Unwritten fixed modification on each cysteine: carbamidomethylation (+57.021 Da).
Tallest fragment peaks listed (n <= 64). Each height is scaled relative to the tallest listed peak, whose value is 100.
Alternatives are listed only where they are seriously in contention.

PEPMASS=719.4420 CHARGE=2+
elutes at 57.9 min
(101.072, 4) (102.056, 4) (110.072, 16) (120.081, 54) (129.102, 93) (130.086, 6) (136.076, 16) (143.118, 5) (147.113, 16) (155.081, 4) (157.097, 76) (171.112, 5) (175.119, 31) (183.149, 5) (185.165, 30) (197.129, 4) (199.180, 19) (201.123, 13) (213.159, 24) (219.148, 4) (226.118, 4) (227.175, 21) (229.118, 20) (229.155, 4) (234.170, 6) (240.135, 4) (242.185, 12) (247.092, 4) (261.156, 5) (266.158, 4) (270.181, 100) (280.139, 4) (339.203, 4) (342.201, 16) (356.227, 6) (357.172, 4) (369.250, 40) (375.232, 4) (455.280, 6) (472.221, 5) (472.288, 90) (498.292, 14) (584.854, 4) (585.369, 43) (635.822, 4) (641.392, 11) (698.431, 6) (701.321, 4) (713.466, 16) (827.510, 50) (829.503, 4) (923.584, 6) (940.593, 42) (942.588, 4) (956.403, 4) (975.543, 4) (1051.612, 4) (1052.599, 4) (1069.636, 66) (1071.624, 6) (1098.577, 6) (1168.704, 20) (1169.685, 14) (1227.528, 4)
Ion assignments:
175.119 → y1 +R
375.232 → y3 +TV
472.288 → y4 +P
585.369 → y5 +I
713.466 → y6 +K
827.510 → y7 +N
940.593 → y8 +L
1069.636 → y9 +E
1168.704 → y10 +V
584.854 → y10²⁺
641.392 → y11²⁺ +L
157.097 → b1 +[Carbamyl]-L
270.181 → b2 +L
369.250 → b3 +V
498.292 → b4 +E
129.102 → a1
242.185 → a2
185.165 → int(LV-CO)
201.123 → int(TV)
213.159 → int(LV)
229.118 → int(VE)
342.201 → int(LVE)
356.227 → int(LNK)
102.056 → Imm-E
Likeliest peptide: [Carbamyl]-LLVELNKIPTVR [99%]
Share of listed intensity explained: 73%
From protein: Phosphatidylinositol 3,4,5-trisphosphate-dependent Rac exchanger 1 protein (PREX1, Q8TCU6)
Taxon: Homo sapiens
Order taken from the database: T10-V11

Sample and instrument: In terms of species, the sample is from Homo sapiens. Sample conditions: material: lung tissue; clinical group: lung squamous cell carcinoma tumor; method: label-free LC-MS/MS, Q Exactive, basic reversed-phase fractionation; fraction: bRPLC fraction 02. Cleavage enzyme: trypsin. The fragmentation method was HCD.